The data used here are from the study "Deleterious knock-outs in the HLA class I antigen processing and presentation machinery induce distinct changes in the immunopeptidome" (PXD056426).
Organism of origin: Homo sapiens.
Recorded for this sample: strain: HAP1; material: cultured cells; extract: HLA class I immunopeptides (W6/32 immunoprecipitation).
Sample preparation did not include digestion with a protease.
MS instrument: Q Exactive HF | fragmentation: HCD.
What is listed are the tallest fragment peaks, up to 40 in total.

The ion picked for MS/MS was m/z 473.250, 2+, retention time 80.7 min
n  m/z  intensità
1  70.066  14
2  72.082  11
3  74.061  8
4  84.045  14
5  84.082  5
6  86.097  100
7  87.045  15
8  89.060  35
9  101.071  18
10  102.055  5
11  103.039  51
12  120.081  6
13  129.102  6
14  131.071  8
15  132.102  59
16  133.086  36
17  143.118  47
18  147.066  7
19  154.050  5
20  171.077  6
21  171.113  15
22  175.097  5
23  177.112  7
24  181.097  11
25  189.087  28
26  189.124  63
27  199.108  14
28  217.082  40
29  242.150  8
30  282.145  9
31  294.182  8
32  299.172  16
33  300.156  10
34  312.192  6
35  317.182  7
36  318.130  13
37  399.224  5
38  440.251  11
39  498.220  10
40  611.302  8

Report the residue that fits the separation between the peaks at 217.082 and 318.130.
The residue matching the gap of 101.048 is threonine (T), residue mass 101.048.

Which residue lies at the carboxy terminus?
Residue: leucine or isoleucine (L/I).

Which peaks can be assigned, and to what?
70.066: imm(P), 74.061: imm(T), 84.045: imm(E-H2O), 86.097: imm(L/I), 101.071: imm(Q), 102.055: imm(E), 132.102: y1, 171.113: y2-H2O, 181.097: internal-TP-H2O, 189.087: a2, 189.124: y2, 199.108: internal-TP, 217.082: b2, 242.150: internal-LQ, 294.182: internal-PTL-H2O, 299.172: y3-H2O, 300.156: y3-NH3, 312.192: internal-PTL, 317.182: y3, 318.130: b3, 440.251: internal-PTLQ, 498.220: b5-H2O, 611.302: b6-H2O

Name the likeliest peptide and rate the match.
SETPTLQGL
Match confidence: 99%
Close rivals: n/a

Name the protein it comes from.
ATP-binding cassette sub-family C member 4 (ABCC4, O15439), residues 423 to 431.